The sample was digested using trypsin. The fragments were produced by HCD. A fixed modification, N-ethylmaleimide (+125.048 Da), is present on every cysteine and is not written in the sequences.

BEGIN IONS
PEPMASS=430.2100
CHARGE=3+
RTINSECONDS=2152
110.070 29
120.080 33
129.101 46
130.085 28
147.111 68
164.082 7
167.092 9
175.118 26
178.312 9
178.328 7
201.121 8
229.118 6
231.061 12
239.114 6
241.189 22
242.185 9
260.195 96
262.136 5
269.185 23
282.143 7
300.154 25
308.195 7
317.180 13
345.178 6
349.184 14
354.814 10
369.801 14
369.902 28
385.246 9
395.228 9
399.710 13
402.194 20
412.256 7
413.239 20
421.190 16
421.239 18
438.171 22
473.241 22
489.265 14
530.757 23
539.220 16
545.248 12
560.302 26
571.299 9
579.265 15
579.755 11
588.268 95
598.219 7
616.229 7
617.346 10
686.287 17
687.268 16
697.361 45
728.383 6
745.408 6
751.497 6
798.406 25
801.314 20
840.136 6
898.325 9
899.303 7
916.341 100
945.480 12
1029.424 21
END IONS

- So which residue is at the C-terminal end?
  Lysine, i.e. K.

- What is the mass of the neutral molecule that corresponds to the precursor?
  1287.608 Da, where the mass equals 3 times (m/z − 1.00728).

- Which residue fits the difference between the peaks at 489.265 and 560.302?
  The separation is 71.037, consistent with alanine (A) at residue mass 71.037.

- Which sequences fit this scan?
  LN(deam)DFTHANDIK
Match confidence: 0.99
Alternative assignments: none in contention

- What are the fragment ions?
  y1 (147.111) | y2 (260.195) | y4 (489.265) | y5 (560.302) | y6 (697.361) | y6^2 (349.184) | y7 (798.406) | y7^2 (399.710) | y8 (945.480) | y8^2 (473.241) | y9^2 (530.757) | y10^2 (588.268) | b2 (229.118) | b9 (1029.424) | y1-18 (129.101) | y1-17 (130.085) | y2-18 (242.185) | y10-18^2 (579.265) | y10-17^2 (579.755) | a2 (201.121) | int(N(deam)D) (231.061) | int(TH) (239.114) | int(HAND) (438.171) | imm. H (110.070) | imm. F (120.080)

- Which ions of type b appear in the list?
  b2 and b9.

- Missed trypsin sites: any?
  No, none.

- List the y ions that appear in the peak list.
  y1, y2, y4, y5, y6, y7, y8, y9 and y10.

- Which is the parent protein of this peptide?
  Ubiquitin-activating enzyme E1 1 (Rt10032_c19g6147, A0A511KP31, Rhodotorula toruloides), residues 139 to 149 (shared; other genes: 1).